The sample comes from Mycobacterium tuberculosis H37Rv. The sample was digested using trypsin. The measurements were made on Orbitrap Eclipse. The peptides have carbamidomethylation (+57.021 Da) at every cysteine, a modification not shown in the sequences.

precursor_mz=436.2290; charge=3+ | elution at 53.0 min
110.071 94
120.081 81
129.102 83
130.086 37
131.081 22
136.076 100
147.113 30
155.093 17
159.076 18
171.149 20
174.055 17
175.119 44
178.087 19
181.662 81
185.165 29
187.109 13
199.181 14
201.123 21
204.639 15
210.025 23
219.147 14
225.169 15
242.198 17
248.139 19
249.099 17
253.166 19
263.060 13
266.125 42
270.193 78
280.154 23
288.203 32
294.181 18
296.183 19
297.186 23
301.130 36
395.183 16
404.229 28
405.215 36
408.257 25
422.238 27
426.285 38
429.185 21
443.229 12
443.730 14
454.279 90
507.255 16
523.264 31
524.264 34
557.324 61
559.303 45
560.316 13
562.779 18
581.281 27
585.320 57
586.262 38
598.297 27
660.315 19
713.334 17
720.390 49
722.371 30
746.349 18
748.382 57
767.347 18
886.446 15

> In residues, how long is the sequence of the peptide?
10 residues in total.

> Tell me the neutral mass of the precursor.
Subtract 1.00728 from the m/z and multiply the result by 3: 1305.665 Da.

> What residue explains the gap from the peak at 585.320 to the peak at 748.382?
Taking the difference yields 163.062, in agreement with tyrosine (Y), residue mass 163.063.

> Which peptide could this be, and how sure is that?
RLPSMYHQFK, probability 99%

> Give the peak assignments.
immonium H = 110.071; immonium F = 120.081; y1-H2O = 129.102; y1-NH3 = 130.086; immonium Y = 136.076; y1 = 147.113; b3-H2O++ = 175.119; a2 = 242.198; b2-NH3 = 253.166; int(HQ) = 266.125; b2 = 270.193; y4++ = 280.154; y2 = 294.181; int(YH) = 301.130; y3-H2O = 404.229; y3-NH3 = 405.215; y3 = 422.238; a4 = 426.285; b7++ = 443.229; b7++ iso1 = 443.730; b4 = 454.279; b8++ = 507.255; a5 = 557.324; y4 = 559.303; b5 = 585.320; a6 = 720.390; y5 = 722.371; b6 = 748.382

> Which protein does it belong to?
Probable succinate dehydrogenase [iron-sulfur subunit] (Succinic dehydrogenase) (Rv0248c, O53670), residues 360 to 369.